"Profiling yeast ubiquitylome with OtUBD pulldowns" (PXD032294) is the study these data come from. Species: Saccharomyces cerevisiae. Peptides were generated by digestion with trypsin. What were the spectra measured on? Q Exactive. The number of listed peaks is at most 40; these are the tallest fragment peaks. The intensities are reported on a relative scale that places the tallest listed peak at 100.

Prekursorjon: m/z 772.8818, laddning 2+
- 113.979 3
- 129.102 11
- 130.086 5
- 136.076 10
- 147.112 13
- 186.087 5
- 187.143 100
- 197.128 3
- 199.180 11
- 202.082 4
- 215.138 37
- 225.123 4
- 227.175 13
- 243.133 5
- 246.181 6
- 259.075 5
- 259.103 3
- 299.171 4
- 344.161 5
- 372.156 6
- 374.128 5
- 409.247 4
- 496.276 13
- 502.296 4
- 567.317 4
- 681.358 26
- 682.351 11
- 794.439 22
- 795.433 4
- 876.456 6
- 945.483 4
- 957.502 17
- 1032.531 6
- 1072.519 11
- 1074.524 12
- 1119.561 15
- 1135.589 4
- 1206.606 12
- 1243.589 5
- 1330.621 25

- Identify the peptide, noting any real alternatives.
  1. TLSGNDYINASYVK 99%

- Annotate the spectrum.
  {"129.102": "y1-H2O", "130.086": "y1-NH3", "136.076": "immonium Y", "147.112": "y1", "186.087": "internal NA", "187.143": "a2", "197.128": "b2-H2O", "215.138": "b2", "246.181": "y2", "259.103": "internal SGN", "299.171": "internal INA", "374.128": "internal SGND", "409.247": "y3", "496.276": "y4", "567.317": "y5", "681.358": "y6", "794.439": "y7", "957.502": "y8", "1072.519": "y9", "1243.589": "y11", "1330.621": "y12"}

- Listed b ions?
  b2.